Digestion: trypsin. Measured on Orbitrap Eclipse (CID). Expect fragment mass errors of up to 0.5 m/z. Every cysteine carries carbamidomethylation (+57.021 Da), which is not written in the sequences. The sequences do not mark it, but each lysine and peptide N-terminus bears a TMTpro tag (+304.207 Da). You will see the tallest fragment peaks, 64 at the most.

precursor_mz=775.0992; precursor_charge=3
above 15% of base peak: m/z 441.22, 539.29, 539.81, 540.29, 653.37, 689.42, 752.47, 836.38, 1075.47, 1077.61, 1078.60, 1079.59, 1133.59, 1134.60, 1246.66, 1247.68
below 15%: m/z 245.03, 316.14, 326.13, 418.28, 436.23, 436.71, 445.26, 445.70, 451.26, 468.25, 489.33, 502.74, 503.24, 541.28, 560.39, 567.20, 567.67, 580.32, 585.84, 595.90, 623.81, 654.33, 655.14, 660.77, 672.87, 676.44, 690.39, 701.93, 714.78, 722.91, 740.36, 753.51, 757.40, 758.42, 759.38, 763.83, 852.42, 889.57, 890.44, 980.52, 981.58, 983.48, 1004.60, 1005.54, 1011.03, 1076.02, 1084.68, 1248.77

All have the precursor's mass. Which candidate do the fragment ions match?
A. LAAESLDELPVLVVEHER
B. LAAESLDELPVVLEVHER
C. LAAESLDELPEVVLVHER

Answer: C

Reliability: 0.99
Labelled peaks: {"b1": 418.28, "y3": 441.22, "b6++": 445.26, "b2": 489.33, "b7++": 502.74, "y9++": 539.29, "y4": 540.29, "y4 M+1": 541.28, "b3": 560.39, "y10++": 595.90, "b9++": 623.81, "y5": 653.37, "b4": 689.42, "b4 M+1": 690.39, "y6": 752.47, "b5-H2O": 758.42, "b5-H2O M+1": 759.38, "b13++": 836.38, "b6": 889.57, "b6 M+1": 890.44, "y8": 980.52, "y8 M+1": 981.58, "b7": 1004.60, "b7 M+1": 1005.54, "b17++": 1075.47, "y9": 1077.61, "y9 M+1": 1078.60, "b8": 1133.59, "b8 M+1": 1134.60, "b9": 1246.66, "b9 M+1": 1247.68}